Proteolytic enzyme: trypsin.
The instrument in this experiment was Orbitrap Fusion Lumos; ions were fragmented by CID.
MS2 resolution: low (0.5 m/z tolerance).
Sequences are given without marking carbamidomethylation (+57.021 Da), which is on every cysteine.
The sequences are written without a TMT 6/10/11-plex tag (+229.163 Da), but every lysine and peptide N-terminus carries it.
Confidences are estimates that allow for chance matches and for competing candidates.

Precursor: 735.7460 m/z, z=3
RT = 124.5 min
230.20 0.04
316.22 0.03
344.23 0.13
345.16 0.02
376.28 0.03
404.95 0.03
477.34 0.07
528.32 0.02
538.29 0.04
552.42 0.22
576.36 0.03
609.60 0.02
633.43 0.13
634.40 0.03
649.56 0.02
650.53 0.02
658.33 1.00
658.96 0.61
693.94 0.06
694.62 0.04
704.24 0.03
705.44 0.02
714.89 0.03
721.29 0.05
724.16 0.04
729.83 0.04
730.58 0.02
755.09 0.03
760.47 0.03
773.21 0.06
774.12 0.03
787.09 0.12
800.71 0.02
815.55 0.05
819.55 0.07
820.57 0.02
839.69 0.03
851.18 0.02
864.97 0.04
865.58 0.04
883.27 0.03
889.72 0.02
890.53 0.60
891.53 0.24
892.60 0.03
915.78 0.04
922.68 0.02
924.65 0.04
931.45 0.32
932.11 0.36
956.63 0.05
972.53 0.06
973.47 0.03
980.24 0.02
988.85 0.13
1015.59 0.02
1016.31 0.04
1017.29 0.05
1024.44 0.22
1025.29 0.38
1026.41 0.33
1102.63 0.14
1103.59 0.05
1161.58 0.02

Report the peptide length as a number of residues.
Its length is 14 residues.

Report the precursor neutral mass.
Neutral mass: 2204.216 Da; formula: (m/z − 1.00728) × 3.

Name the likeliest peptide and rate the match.
NPSMSKPDAWGVTK, probability 0.99

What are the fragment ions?
376.28 (y1), 477.34 (y2), 576.36 (y3), 633.43 (y4), 819.55 (y5), 890.53 (y6), 1102.63 (y8), 839.69 (y11++), 931.45 (y13++), 344.23 (b1), 528.32 (b3), 658.33 (b8++), 693.94 (b9++), 787.09 (b10++), 815.55 (b11++), 864.97 (b12++), 316.22 (a1), 634.40 (y4 13C), 820.57 (y5 13C), 891.53 (y6 13C)

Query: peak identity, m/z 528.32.
The peak at m/z 528.32 belongs to b3, i.e. the first 3 residues (NPS), charge 1+.

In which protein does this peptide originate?
Betaine--homocysteine S-methyltransferase 1 (Bhmt, O09171), residues 364 to 377 (not unique: other genes encoding it, 1).

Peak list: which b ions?
b1, b3, b8, b9, b10, b11 and b12.

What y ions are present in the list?
y1, y2, y3, y4, y5, y6, y8, y11 and y13.